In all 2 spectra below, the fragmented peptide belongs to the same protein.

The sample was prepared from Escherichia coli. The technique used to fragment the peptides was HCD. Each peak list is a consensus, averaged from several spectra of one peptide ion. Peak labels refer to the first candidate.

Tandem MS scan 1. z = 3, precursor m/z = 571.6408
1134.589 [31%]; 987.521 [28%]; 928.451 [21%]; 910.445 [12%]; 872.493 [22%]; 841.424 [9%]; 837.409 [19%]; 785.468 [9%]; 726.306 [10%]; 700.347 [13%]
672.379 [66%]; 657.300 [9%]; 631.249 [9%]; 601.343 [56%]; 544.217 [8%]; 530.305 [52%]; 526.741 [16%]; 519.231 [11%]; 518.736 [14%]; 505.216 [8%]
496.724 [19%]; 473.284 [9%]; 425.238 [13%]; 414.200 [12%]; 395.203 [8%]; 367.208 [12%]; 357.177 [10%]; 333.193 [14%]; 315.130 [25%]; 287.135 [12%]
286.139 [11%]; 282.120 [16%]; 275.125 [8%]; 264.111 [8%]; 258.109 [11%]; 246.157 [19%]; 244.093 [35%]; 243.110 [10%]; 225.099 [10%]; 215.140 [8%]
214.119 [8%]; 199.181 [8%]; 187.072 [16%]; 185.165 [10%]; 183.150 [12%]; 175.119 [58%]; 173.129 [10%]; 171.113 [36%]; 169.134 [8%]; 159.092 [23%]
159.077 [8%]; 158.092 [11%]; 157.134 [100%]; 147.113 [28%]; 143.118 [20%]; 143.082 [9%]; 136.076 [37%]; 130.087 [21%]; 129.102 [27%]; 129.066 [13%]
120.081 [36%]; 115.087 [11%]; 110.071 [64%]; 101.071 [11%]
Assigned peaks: a2 (157.13); y7 (672.38); immonium H (110.07); y1 (175.12); y6 (601.34); y5 (530.31); immonium F (120.08); internal IG (171.11); y11 (1134.59); y10 (987.52); y9 (872.49); b9 (928.45); internal IG-28 (143.12); y2 (246.16); internal GSH (282.12); internal AG (129.07); b9-18 (910.45); internal AA-28 (115.09); y1-17 (158.09); internal AG-28 (101.07); internal SH (225.10); internal AGN (243.11); y4 (473.28); y8 (785.47); internal AA (143.08); b8 (841.42); internal GSH-18 (264.11); internal IGSH (395.20)
What it could be:
* AIIGSHFDSIAAGNLAR, 99%

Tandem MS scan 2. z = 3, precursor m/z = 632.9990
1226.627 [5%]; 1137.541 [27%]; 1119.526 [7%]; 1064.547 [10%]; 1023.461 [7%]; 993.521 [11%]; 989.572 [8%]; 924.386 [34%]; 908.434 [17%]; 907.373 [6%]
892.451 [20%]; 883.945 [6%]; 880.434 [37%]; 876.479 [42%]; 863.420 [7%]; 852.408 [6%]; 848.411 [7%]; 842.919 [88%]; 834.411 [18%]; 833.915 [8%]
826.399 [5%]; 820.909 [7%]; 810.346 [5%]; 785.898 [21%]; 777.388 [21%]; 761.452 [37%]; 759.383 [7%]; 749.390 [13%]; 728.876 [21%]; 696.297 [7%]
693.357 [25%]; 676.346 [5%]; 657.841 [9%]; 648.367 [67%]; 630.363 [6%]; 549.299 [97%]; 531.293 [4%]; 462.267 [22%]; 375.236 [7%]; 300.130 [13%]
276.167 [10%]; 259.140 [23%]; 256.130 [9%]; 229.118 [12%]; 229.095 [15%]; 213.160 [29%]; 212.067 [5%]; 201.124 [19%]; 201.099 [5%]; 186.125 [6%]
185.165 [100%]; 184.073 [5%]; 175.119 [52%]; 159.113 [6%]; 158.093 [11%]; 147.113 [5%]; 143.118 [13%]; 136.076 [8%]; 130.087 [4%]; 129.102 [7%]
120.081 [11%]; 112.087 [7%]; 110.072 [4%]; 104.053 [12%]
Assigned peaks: a2 (185.17); y5 (549.30); y16^2 (842.92); y6 (648.37); y1 (175.12); y7 (761.45); b2 (213.16); y13^2 (693.36); y2-17 (259.14); y4 (462.27); y15-17^2 (777.39); y15^2 (785.90); y14^2 (728.88); y17^2 (892.45); internal VT (201.12); y16-17^2 (834.41); internal NN (229.10); internal NNA (300.13); immonium M (104.05); y1-17 (158.09); y2 (276.17); y12^2 (657.84); y16-18^2 (833.92); y3 (375.24); immonium R-17 (112.09); y6-18 (630.36); y17-17^2 (883.95); internal NN-28 (201.10); y5-18 (531.29)
What it could be:
* LVNNAAATMIDIVSSVTR with a sodium ion in place of a proton (+21.982 Da); the site is not settled, 99%

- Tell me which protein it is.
  Methyl-accepting chemotaxis protein IV (tap, P07018).

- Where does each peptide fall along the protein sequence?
  AIIGSHFDSIAAGNLAR (219-235), LVNNAAATMIDIVSSVTR (430-447).

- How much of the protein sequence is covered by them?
  The peptides cover 35 of the 533 residues, i.e. 7%.